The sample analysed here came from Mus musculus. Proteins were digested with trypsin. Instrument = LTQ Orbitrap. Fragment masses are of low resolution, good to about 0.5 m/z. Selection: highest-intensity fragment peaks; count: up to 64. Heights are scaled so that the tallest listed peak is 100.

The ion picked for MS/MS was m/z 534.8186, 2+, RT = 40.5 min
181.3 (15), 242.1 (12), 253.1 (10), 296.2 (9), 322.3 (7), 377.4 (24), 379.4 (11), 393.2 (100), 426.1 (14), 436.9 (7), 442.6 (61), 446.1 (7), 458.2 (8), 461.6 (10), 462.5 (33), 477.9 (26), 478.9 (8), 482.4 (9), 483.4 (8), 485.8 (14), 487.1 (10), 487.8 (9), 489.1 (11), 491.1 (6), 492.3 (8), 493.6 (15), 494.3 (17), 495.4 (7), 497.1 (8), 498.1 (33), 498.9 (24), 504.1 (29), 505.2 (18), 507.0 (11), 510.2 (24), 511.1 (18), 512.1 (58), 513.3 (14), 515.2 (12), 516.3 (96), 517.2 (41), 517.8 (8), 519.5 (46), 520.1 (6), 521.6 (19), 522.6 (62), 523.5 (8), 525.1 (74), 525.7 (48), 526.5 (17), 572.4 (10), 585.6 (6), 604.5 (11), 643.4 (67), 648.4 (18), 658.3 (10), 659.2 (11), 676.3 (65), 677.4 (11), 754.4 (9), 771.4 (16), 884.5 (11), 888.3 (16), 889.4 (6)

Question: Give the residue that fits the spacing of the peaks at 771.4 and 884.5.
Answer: The gap is 113.1, which matches leucine or isoleucine (L/I), residue mass 113.1.

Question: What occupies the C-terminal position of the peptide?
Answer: Arginine [R].

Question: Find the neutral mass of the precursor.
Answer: Result 1067.623 Da; calc: (m/z − 1.00728) × 2.

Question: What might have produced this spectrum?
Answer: LALQLHPDR[+6.0201]
Probability: 0.99

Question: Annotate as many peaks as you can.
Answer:
181.3	y1
296.2	y2
322.3	y5++
393.2	y3
442.6	y7++
525.7	parent-H2O++
643.4	y5
658.3	b6-H2O
676.3	b6
677.4	b6 M+1
754.4	y6-NH3
771.4	y6
884.5	y7

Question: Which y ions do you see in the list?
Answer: y1, y2, y3, y5, y6 and y7.